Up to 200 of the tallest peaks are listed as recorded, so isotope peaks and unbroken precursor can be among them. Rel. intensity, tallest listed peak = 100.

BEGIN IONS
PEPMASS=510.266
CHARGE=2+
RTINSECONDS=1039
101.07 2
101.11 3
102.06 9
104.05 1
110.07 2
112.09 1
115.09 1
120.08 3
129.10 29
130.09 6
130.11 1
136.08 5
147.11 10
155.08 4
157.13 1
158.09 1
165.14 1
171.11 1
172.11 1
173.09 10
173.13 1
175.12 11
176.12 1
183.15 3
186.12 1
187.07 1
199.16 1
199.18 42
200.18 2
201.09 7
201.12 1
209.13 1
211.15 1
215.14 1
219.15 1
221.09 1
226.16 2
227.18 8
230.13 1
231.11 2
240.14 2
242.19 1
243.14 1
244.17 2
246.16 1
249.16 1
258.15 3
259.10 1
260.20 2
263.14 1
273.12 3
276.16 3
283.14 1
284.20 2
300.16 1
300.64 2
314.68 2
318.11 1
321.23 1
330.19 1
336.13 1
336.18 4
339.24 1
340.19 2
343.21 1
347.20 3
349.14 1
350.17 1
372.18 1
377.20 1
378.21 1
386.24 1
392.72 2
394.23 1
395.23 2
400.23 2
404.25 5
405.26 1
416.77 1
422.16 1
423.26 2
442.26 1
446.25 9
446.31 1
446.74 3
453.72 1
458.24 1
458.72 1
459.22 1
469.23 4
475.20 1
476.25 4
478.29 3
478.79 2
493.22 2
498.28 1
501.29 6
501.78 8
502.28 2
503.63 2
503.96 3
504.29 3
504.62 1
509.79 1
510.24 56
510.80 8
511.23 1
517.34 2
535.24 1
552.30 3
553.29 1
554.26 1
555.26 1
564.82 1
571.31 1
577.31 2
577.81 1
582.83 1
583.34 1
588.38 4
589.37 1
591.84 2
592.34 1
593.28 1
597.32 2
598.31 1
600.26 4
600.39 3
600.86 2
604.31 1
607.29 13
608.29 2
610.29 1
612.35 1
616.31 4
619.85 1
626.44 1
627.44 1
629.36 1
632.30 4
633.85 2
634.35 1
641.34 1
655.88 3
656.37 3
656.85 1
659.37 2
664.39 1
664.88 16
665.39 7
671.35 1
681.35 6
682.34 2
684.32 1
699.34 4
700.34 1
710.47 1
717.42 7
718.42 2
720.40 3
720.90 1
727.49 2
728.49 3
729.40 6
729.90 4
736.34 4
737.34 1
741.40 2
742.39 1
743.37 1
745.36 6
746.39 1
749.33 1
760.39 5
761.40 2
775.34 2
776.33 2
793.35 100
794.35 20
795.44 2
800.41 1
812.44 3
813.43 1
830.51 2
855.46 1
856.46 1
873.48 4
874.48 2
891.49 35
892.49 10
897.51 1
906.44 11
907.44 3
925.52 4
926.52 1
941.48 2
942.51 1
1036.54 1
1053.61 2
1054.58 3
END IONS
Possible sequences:
#1 LIGEMETAR [0.99]
Modifications: none
Calculated mass: 1018.5117 Da
Matched intensity: 30%
Protein's organism: Nitratidesulfovibrio vulgaris
Order not shown by the fragments: none
What each peak is:
102.06  imm E
104.05  imm M
112.09  imm R-NH3
158.09  y1-NH3
175.12  y1
176.12  y1 iso1
199.18  a2
200.18  a2 iso1
227.18  b2
246.16  y2
284.20  b3
318.11  internal-GEM
347.20  y3
395.23  b4-H2O
453.72  y8++
458.24  y4-H2O
476.25  y4
607.29  y5
608.29  y5 iso1
736.34  y6
737.34  y6 iso1
775.34  y7-H2O
776.33  y7-NH3
793.35  y7
906.44  y8
907.44  y8 iso1

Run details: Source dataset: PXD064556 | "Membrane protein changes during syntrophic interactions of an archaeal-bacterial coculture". Organisms in this study: Nitratidesulfovibrio vulgaris str. Hildenborough and Methanococcus maripaludis S2. Recorded for this sample: material: whole cells; medium: CCMA medium, anaerobic, 37 °C; time: stationary phase. Digest: trypsin. The instrument in this experiment was Orbitrap Exploris 480; ions were fragmented by HCD.